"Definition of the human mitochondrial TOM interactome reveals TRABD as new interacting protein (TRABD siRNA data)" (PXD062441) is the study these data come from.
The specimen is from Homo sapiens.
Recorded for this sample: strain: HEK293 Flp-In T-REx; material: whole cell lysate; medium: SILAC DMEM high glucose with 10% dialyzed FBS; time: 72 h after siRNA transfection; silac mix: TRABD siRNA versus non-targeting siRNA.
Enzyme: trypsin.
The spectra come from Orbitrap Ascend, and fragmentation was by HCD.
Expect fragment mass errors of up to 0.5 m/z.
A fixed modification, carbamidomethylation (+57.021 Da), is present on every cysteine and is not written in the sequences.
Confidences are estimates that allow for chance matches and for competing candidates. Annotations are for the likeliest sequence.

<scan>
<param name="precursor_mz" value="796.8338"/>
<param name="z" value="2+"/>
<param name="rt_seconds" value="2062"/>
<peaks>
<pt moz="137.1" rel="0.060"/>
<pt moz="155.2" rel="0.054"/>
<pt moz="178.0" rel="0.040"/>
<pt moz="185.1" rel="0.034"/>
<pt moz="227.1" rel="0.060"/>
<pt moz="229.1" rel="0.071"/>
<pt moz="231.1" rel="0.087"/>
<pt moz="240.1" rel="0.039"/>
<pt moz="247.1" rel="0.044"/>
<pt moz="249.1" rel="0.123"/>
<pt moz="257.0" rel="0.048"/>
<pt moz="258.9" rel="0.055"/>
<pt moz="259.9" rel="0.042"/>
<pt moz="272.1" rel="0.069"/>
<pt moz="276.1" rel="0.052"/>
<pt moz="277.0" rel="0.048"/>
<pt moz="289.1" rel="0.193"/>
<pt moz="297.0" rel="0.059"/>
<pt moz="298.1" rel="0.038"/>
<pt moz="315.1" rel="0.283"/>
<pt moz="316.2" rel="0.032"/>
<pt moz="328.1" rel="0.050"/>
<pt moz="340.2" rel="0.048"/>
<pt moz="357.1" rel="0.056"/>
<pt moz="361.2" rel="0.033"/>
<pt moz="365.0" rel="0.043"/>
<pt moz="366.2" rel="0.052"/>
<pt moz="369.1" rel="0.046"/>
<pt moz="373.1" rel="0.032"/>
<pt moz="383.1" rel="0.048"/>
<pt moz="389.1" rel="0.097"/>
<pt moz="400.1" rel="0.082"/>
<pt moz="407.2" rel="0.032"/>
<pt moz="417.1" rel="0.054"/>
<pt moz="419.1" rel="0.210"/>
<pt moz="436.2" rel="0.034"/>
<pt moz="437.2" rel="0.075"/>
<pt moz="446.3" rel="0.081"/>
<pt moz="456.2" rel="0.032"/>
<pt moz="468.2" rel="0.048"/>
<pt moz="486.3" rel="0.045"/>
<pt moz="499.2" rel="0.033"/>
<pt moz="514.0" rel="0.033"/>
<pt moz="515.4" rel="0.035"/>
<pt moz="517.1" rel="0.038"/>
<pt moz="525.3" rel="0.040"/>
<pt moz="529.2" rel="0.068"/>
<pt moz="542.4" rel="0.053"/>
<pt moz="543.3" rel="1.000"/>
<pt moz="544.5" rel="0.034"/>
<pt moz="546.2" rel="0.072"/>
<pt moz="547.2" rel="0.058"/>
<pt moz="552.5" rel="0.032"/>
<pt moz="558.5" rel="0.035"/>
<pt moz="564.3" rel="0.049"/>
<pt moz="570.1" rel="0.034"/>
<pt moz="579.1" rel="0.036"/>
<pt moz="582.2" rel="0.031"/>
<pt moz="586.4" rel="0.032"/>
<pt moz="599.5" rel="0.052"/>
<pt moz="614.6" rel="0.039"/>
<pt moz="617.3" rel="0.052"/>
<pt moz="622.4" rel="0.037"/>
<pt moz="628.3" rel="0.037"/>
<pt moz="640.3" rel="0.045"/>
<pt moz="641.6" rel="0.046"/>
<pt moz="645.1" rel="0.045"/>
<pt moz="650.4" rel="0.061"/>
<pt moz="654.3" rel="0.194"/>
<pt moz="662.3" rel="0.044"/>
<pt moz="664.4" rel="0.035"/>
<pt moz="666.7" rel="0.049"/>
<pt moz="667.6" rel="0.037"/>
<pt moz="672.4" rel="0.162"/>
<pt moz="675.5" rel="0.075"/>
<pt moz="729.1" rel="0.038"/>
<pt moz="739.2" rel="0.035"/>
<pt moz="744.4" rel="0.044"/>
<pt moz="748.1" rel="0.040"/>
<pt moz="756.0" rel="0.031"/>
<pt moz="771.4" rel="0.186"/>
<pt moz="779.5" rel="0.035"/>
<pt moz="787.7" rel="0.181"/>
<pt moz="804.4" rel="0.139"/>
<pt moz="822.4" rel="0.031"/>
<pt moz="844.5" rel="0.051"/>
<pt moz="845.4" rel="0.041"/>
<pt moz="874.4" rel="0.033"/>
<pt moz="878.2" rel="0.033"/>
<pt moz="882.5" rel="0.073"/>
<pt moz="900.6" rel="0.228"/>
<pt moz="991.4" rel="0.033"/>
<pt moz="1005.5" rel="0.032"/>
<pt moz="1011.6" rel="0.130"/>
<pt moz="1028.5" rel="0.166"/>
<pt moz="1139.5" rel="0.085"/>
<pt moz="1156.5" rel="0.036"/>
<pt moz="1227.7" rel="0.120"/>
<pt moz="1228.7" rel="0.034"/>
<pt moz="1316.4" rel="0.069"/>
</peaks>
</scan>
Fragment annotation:
y1 +K(+8.01): 155.2
y2 +C: 315.1
y3 +M: 446.3
y4 +P: 543.3
y5 +E: 672.4
y6 +V: 771.4
y7 +E: 900.6
y8 +Q: 1028.5
y9 +Q: 1156.5
b3 +EFC: 437.2
b6 +QQE: 822.4
y4-H2O: 525.3
y5-H2O: 654.3
y7-H2O: 882.5
y8-NH3: 1011.6
y9-NH3: 1139.5
b3-H2O: 419.1
b6-H2O: 804.4
a2: 249.1
p-H2O²⁺: 787.7
Suggested sequence: EFCQQEVEPMCK(+8.01)
Probability: 0.99
Mods: a heavy SILAC label on K12 | Chemical formula: C59[13C]6H101N15[15N]2O23S3 | Calculated monoisotopic mass: 1591.6560 Da | Precursor mass error: -1.9 ppm | Bond coverage: 9 of 11 | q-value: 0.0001 | Species: Homo sapiens